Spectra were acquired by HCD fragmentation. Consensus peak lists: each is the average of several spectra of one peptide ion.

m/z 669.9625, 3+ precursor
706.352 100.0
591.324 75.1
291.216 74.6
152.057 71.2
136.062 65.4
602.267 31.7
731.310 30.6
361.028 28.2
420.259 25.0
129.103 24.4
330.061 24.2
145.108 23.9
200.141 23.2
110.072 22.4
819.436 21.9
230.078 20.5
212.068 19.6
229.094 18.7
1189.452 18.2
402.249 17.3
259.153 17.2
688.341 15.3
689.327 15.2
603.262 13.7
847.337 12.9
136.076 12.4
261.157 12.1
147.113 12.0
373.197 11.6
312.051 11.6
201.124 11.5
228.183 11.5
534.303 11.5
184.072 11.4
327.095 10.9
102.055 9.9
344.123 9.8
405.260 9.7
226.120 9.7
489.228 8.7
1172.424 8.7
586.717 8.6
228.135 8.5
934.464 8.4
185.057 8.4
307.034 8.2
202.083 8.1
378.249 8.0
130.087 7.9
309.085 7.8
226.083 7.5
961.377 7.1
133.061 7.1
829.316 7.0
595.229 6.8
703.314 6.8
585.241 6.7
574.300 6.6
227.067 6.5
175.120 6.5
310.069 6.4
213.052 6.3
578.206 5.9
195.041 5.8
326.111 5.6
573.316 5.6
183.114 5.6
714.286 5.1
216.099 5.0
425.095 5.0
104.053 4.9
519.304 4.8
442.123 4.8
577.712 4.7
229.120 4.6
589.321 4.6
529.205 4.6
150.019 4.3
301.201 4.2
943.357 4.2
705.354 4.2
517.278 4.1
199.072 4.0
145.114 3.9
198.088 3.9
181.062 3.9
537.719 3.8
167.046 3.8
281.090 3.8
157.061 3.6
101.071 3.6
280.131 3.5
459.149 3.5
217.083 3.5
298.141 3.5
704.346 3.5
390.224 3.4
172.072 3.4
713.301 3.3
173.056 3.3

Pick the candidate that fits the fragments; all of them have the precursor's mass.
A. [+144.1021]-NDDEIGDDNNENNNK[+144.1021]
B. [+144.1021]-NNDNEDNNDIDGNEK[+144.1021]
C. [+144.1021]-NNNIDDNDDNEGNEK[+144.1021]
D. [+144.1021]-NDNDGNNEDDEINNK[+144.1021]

B.

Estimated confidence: 0.99
Ions assigned: {"y1": 291.216, "y2": 420.259, "y3": 534.303, "y4": 591.324, "y5": 706.352, "y6": 819.436, "y7": 934.464, "b1": 259.153, "b2": 373.197, "b4": 602.267, "b5": 731.310, "b9": 1189.452, "y2-H2O": 402.249, "y3-NH3": 517.278, "y4-H2O": 573.316, "y4-NH3": 574.300, "y5-H2O": 688.341, "y5-NH3": 689.327, "b4-NH3": 585.241, "b5-H2O": 713.301, "b5-NH3": 714.286, "b6-NH3": 829.316, "b7-NH3": 943.357, "b9-NH3": 1172.424, "a5": 703.314, "internal GN": 172.072, "internal DG": 173.056, "internal DI-CO": 201.124, "internal ND-CO": 202.083, "internal NN": 229.094, "internal DI": 229.120, "internal ND": 230.078, "internal NDN": 344.123, "internal DNND": 459.149, "imm. E": 102.055, "cleaved tag": 145.108, "b4 13C": 603.262}